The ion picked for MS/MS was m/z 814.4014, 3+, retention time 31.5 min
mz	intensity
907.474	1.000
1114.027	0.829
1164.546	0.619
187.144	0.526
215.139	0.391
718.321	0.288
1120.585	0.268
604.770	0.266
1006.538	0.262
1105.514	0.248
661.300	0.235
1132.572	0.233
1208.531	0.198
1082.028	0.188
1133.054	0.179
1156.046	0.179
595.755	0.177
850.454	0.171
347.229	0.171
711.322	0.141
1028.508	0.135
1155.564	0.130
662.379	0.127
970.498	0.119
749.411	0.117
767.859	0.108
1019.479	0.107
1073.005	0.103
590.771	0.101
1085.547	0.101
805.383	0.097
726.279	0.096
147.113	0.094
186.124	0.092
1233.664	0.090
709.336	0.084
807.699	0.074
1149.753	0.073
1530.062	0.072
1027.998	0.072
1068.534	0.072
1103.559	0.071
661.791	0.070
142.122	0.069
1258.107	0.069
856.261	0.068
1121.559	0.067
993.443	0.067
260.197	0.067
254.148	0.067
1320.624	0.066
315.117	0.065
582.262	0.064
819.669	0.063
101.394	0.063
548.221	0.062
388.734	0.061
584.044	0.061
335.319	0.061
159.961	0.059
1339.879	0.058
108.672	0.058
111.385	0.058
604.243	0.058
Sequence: ITGDDSM(ox)RTSQLNVGTSTDVSLK 99%
Chemical formula: C98H169N29O41S
Precursor error: +3.0 ppm
Bonds covered: 15 of 22
Organism: Homo sapiens
Peak labels: 147.113 y1, 260.197 y2, 347.229 y3, 662.379 y6, 749.411 y7, 850.454 y8, 907.474 y9, 1006.538 y10, 1120.585 y11, 1233.664 y12, 970.498 y18++, 1027.998 y19++, 1114.027 y21++, 1164.546 y22++, 215.139 b2, 993.443 b9, 1208.531 b11, 604.770 b11++, 661.300 b12++, 718.321 b13++, 767.859 b14++, 1103.559 y11-NH3, 1019.479 y19-NH3++, 1082.028 y21-CH4SO++, 1105.514 y21-NH3++, 1155.564 y22-H2O++, 1156.046 y22-NH3++, 254.148 b3-H2O, 595.755 b11-H2O++, 709.336 b13-H2O++, 187.144 a2, 1028.508 y19++ 13C

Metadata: This sample is of Homo sapiens origin. The peptides come from proteins digested with trypsin. Tandem mass spectra were obtained by HCD.